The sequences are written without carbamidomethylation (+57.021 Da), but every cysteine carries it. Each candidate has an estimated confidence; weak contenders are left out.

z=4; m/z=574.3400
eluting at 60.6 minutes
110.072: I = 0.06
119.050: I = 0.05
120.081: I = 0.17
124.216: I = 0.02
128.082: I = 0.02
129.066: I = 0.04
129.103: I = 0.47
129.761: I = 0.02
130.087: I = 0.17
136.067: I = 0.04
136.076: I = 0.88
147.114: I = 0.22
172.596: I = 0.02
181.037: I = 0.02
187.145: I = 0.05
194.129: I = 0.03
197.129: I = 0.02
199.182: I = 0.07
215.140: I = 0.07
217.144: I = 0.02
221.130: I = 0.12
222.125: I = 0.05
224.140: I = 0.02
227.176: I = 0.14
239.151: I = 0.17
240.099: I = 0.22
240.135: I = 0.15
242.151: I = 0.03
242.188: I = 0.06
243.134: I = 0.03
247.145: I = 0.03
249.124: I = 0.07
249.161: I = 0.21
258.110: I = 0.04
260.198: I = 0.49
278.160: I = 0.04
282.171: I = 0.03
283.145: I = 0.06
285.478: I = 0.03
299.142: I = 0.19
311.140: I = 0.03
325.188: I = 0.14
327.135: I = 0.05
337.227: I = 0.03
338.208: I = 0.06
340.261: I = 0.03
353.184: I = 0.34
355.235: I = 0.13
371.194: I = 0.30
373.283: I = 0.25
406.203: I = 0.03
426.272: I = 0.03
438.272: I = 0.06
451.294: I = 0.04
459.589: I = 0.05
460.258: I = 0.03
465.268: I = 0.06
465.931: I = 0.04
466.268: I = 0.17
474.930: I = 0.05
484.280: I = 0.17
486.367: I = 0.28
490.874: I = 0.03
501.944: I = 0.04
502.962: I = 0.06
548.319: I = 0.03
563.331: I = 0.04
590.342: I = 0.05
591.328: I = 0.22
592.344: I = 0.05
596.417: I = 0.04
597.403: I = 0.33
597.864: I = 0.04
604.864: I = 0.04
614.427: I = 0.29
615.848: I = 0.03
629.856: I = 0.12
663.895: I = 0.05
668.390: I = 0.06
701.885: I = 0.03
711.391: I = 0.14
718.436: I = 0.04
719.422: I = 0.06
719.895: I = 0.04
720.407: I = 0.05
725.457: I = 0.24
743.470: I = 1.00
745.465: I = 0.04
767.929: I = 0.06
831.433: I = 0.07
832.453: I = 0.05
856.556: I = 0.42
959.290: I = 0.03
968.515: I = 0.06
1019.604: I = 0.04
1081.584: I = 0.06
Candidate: QKTLHKKTFYYLEQLILK [90%]
Elemental formula: C110H176N26O27
Monoisotopic mass: 2293.3198 Da
Error: +4.8 ppm
Explained intensity: 79%
Bond coverage: 7 of 17
Protein: 60S ribosomal export protein NMD3 (NMD3, Q96D46)
Protein positions: 161-178
Organism: Homo sapiens
Neutral mass: 2293.331 Da
Order taken from the database: Q1-Y11
Identified fragments: 147.114 y1 | 260.198 y2 | 373.283 y3 | 187.145 y3^2 | 486.367 y4 | 614.427 y5 | 743.470 y6 | 856.556 y7 | 719.895 b11^2 | 129.103 y1-H2O | 130.087 y1-NH3 | 242.188 y2-H2O | 597.403 y5-NH3 | 725.457 y6-H2O | 239.151 b2-H2O | 240.135 b2-NH3 | 120.081 b2-H2O^2 | 590.342 b5-H2O | 591.328 b5-NH3 | 718.436 b6-H2O | 719.422 b6-NH3 | 548.319 b9-NH3^2 | 629.856 b10-NH3^2 | 711.391 b11-NH3^2 | 767.929 b12-NH3^2 | 832.453 b13-NH3^2 | 197.129 int(TL-H2O) | 199.182 int(LI-CO) | 215.140 int(TL) | 221.130 int(TF-CO) | 227.176 int(LI) | 240.099 int(EQ-H2O) | 242.151 int(QL) | 243.134 int(LE) | 249.124 int(TF) | 258.110 int(EQ) | 283.145 int(FY-CO) | 299.142 int(YY-CO) | 311.140 int(FY) | 327.135 int(YY) | 340.261 int(LIL) | 353.184 int(LEQ-H2O) | 355.235 int(QLI) | 371.194 int(LEQ) | 484.280 int(LEQL) | 110.072 Imm-H | 136.076 Imm-Y

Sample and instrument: The sample was prepared from Homo sapiens. Digestion protease: trypsin. Fragmentation = HCD.